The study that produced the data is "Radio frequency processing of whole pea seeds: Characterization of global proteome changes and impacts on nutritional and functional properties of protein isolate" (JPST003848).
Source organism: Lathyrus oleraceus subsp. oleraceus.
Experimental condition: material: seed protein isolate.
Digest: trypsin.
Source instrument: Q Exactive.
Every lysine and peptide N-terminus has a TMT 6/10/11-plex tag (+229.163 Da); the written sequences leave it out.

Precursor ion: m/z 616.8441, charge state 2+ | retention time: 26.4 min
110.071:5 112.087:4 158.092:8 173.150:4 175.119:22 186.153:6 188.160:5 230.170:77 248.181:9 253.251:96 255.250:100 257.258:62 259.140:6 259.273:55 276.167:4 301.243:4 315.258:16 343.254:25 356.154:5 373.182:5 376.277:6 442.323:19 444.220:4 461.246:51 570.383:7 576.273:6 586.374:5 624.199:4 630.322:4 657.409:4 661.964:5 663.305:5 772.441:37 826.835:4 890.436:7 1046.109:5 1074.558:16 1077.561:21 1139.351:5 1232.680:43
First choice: LVQSDANTR
Reliability: very high, 99%
Chemical formula: C48[13C]4H90N15[15N]O18
Calculated mass: 1231.6724 Da
Precursor error: +1.0 ppm
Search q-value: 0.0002
Neutral mass: 1231.674 Da
Residues whose order the peaks leave open: A6-N7
Peak assignments:
112.087 R-NH3 immonium
158.092 y1-NH3
175.119 y1
230.170 whole tag
259.140 y2-NH3
276.167 y2
315.258 a1
343.254 b1
373.182 y3-NH3
442.323 b2
444.220 y4-NH3
461.246 y4
570.383 b3
576.273 y5
657.409 b4
663.305 y6
772.441 b5
890.436 y8
1232.680 prec